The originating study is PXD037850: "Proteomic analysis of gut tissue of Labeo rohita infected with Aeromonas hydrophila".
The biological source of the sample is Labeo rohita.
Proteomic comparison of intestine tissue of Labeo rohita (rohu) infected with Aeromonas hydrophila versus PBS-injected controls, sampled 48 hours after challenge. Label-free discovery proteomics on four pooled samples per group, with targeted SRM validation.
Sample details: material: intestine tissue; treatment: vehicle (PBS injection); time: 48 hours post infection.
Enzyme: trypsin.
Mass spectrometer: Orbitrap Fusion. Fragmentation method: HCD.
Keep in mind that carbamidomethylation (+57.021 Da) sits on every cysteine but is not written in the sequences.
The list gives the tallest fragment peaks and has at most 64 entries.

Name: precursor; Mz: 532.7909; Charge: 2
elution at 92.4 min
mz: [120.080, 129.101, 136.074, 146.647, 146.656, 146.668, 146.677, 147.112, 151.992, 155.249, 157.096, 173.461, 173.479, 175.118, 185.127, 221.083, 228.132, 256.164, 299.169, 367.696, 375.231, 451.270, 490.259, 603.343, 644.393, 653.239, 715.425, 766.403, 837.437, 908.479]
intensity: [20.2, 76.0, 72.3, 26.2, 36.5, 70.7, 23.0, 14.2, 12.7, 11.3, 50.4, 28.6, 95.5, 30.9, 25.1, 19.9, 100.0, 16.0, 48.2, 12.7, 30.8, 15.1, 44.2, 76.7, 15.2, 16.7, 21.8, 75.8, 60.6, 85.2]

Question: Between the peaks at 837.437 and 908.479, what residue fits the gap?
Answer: A residue mass of 71.037, that of alanine (A), matches the observed gap of 71.042.

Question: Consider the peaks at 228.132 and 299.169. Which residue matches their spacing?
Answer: Difference 71.037, in line with alanine (A) (residue mass 71.037).

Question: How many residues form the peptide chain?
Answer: Number of residues: 9.

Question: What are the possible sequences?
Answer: [Carbamyl]-LAAYIDTVR (90%)

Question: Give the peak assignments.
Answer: 129.101 = a1; 136.074 = imm Y; 157.096 = b1; 175.118 = y1; 228.132 = b2; 299.169 = b3; 375.231 = y3; 490.259 = y4; 603.343 = y5; 766.403 = y6; 837.437 = y7; 908.479 = y8

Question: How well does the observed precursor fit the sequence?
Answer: Using the theoretical m/z of 532.7904, one obtains an error of +1.0 ppm.